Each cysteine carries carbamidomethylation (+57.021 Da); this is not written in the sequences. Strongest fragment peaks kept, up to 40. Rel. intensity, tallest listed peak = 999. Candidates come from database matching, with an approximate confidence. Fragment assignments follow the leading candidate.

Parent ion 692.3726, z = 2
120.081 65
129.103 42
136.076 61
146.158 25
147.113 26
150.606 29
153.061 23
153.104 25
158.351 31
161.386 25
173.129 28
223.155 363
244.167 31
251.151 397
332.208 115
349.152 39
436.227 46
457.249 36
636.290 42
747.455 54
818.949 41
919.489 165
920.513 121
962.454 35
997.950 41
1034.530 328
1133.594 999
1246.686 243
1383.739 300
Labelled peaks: y3 436.227; y6 747.455; y8 919.489; y9 1034.530; y10 1133.594; y11 1246.686; b2 251.151; b3-H2O 332.208; a2 223.155; precursor 1383.739; immonium F 120.081
Best match: HLVDGDVVLFNR
How sure: confident, 99%
Calculated mass: 1382.7306 Da
Precursor error: -0.0 ppm
Share of listed intensity explained: 81%
Cleavages seen: 6 of 11
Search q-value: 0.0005
Measured neutral mass: 1382.731 Da

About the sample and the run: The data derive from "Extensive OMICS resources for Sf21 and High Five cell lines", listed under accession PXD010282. Species listed for the study: Spodoptera frugiperda and Trichoplusia ni. The sample: strain: High Five; material: cells; extract: tryptic peptides, high pH reversed-phase prefractionated; method: MaxQuant Andromeda peak list, HCD FTMS. The proteins had been digested by trypsin. Multiply charged fragments may be listed at their singly charged m/z, since the data were charge-deconvoluted.